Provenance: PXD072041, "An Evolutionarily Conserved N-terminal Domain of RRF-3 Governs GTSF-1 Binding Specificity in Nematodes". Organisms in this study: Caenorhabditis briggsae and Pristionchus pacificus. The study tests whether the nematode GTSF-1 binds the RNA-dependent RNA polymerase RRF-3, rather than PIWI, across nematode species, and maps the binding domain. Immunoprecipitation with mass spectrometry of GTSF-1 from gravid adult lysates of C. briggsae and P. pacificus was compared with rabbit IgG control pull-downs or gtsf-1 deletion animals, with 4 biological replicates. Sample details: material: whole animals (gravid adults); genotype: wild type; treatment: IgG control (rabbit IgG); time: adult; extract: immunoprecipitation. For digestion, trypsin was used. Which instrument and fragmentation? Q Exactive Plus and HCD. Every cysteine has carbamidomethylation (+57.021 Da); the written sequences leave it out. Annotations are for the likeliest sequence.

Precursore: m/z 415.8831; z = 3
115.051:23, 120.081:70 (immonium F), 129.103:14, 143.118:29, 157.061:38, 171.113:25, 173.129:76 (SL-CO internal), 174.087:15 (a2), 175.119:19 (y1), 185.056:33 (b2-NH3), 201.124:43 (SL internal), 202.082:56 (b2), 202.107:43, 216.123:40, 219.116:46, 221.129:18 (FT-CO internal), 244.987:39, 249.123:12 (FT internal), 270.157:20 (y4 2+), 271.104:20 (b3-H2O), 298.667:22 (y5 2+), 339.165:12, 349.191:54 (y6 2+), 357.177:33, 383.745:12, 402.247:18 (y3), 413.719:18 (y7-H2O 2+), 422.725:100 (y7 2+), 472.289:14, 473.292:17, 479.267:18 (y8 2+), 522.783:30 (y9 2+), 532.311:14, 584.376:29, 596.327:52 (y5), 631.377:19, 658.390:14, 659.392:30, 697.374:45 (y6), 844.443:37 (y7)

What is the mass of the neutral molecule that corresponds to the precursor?
Using (m/z − 1.00728) × 3, the mass is 1244.627 Da.

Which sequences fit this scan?
SNSLFTGHNLR
Probability correct: 99%
Competing matches: -

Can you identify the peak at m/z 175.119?
The ion at m/z 175.119 is y1, corresponding to the last residue (R), charge 1+.

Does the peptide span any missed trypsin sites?
No missed sites.